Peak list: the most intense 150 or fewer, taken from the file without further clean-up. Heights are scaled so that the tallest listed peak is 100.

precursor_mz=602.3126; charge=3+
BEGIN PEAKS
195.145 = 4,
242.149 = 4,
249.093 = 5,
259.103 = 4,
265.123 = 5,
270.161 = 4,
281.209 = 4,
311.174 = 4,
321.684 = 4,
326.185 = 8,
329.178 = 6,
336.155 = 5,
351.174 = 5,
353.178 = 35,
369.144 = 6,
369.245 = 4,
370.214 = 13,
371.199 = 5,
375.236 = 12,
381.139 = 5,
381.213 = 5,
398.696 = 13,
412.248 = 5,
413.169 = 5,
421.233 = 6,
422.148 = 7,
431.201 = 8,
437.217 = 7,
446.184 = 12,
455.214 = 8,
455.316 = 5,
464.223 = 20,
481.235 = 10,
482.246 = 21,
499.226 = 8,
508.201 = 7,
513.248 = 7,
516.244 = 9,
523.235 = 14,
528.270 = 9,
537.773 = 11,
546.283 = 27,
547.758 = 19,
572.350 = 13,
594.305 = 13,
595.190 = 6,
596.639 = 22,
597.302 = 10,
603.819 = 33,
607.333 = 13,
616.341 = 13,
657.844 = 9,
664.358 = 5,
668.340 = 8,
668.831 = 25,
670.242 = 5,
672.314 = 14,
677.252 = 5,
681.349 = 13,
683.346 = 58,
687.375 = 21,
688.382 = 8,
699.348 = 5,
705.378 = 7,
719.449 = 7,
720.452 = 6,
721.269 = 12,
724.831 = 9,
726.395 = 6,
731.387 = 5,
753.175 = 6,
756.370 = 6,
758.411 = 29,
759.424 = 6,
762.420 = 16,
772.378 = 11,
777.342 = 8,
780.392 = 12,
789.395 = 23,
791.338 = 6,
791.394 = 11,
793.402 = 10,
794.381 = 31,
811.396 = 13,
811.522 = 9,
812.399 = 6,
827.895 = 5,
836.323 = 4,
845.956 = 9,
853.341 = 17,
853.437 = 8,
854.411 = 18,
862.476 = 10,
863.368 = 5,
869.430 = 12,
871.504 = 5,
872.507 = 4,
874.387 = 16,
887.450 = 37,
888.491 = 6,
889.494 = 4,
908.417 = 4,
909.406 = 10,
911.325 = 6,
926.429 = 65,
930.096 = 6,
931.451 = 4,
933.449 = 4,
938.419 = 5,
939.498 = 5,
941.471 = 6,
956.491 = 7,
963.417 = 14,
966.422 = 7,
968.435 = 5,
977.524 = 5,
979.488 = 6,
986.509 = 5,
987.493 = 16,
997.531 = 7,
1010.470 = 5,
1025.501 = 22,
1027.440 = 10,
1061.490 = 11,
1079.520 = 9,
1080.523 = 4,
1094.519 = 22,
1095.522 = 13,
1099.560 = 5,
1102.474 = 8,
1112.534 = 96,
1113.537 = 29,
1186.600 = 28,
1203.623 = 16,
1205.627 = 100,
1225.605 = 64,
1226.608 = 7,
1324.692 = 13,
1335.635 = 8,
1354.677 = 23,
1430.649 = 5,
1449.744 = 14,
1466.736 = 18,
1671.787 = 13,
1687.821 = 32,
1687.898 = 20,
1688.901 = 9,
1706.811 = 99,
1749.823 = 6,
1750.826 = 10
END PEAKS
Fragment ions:
353.178,QLQ[Ammonia-loss] internal
455.214,y8-17(2+)
513.248,y9(2+)
528.270,y5-18
546.283,y5
547.758,y10-18(2+)
596.639,prec-17(3+)
668.831,y12(2+)
683.346,y6
762.420,b7-18
780.392,y14-18(2+)
789.395,y14(2+)
793.402,y7-18
794.381,y7-17
811.396,y7
812.399,y7+i
853.437,y15(2+)
862.476,b8-17
908.417,y8-18
909.406,y8-17
926.429,y8
1025.501,y9
1094.519,y10-18
1095.522,y10-18+i
1112.534,y10
1113.537,y10+i
1225.605,y11
1226.608,y11+i
1449.744,y13
1687.821,y15-18
Peptide candidates:
1. VQQLQ[Ammonia-loss]ISVDQHGDNLK 65%
2. VQQ[Ammonia-loss]LQISVDQHGDNLK 10%
3. something else 25%

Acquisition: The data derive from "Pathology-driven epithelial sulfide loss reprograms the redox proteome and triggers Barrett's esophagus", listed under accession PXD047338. The specimen is from Homo sapiens. Digestion of the proteins employed trypsin. The measurements were made on timsTOF Pro 2.